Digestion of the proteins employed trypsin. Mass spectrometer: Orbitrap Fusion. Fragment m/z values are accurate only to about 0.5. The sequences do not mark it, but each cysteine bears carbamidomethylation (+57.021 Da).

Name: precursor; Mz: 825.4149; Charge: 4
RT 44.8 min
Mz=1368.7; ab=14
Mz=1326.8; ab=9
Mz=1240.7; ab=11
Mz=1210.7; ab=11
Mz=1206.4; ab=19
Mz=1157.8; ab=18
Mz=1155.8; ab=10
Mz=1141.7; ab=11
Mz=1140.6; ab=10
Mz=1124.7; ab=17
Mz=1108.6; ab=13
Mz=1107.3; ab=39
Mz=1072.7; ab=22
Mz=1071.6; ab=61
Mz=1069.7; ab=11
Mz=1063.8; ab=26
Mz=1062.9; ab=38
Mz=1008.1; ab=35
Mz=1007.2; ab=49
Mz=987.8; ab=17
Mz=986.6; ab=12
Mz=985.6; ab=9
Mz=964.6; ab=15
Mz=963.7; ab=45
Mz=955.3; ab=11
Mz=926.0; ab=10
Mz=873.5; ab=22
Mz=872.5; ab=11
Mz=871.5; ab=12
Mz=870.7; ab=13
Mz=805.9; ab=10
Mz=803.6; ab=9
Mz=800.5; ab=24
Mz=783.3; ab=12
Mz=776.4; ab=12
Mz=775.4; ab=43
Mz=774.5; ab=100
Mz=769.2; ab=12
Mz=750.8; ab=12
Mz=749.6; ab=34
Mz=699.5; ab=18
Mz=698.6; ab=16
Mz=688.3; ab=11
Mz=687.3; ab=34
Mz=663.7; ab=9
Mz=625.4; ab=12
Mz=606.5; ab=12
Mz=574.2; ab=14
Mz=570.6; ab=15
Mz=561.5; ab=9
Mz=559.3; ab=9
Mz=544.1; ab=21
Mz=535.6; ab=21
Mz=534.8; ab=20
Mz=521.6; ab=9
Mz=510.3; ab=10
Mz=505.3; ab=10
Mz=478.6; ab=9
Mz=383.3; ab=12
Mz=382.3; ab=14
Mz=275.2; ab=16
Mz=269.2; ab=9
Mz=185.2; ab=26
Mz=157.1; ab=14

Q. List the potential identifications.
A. LAGGAGM[Oxidation]ILANTAESGEELTADSHLVPATMVGAK - 0.99

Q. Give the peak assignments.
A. y3 275.2, y5 505.3, y6 606.5, y8 774.5, y9 873.5, y10 986.6, y12 1210.7, y15++ 749.6, y17++ 870.7, y19++ 963.7, y20++ 1007.2, y21++ 1071.6, y22++ 1107.3, y23++ 1157.8, y33+++ 1062.9, b2 185.2, b7 574.2, b8 687.3, b9 800.5, b11 985.6, b21++ 987.8, y18-H2O++ 926.0, b12-NH3 1069.7, b13-NH3 1140.6, a2 157.1, b8 13C 688.3, y8 13C 775.4